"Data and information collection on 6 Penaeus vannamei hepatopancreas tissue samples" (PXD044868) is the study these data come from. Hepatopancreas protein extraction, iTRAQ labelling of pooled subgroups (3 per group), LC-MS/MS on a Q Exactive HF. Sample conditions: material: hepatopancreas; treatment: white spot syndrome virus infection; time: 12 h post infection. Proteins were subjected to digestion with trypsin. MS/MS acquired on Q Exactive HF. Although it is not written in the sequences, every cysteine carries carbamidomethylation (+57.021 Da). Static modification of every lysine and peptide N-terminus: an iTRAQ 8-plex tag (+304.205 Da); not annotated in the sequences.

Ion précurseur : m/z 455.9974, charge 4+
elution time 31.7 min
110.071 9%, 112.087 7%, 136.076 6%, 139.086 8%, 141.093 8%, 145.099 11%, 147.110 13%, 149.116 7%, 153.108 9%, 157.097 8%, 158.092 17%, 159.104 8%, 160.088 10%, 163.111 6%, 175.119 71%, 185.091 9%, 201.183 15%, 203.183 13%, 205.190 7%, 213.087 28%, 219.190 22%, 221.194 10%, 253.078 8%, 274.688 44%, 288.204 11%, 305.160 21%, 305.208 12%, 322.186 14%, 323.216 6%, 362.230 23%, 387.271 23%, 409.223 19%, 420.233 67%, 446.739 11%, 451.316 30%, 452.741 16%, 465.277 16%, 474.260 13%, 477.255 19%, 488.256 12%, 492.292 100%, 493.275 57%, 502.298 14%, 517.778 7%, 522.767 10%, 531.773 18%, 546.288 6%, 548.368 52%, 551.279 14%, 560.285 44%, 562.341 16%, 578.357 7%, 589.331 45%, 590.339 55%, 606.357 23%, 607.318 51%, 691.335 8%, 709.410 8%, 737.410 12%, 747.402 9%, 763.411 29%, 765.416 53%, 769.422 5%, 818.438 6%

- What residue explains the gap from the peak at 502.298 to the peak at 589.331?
  The difference is 87.033, which corresponds to serine (S), residue mass 87.032.

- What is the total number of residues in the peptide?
  Length: 15 residues.

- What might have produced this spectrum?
  GRPSDSASGISDVLR
Confidence in the match: secure
Next best: none found

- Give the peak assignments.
    175.119 y1+
  288.204 y2+
  387.271 y3+
  502.298 y4+
  589.331 y5+
  362.230 b1+
  409.223 b5++
  452.741 b6++
  488.256 b7++
  531.773 b8++
  560.285 b9++
  158.092 y1-NH3+
  522.767 b8-H2O++
  551.279 b9-H2O++
  112.087 Imm-R-NH3